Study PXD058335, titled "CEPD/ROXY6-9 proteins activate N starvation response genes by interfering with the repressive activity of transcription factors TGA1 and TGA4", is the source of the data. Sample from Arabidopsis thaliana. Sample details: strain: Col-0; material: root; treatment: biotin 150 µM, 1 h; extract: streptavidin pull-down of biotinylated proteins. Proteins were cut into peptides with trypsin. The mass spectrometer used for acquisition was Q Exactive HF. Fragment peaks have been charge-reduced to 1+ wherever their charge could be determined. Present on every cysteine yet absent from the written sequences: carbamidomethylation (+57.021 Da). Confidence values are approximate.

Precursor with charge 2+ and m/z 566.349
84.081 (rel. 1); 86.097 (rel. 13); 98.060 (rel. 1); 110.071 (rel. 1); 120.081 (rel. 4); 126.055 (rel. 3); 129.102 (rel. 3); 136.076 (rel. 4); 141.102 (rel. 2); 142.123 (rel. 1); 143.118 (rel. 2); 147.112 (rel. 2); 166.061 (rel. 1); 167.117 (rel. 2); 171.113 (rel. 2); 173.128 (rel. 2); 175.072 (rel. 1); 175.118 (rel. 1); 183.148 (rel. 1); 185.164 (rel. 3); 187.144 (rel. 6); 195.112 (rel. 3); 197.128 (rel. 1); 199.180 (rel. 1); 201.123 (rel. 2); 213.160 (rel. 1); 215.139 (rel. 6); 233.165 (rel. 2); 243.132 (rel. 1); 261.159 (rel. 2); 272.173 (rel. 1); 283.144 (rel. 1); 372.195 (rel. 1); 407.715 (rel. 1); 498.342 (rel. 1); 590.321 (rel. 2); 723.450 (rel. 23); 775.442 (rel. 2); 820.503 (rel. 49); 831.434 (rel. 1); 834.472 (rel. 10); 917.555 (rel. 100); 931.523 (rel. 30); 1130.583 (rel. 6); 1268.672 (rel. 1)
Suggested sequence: ITPPPQLLPR
ID confidence: 99%
Mods: none; Elemental formula: C53H90N14O13; Bond coverage: 6 of 9; Measured neutral mass: 1130.683 Da; Residues the ladder does not order: I1-T2, P5-Q6
Fragment matches: 175.118 y1+; 272.173 y2+; 498.342 y4+; 723.450 y6+; 820.503 y7+; 917.555 y8+; 215.139 b2+; 197.128 b2-H2O+; 187.144 a2+; 167.117 int PP-CO; 195.112 int PP; 86.097 immonium L/I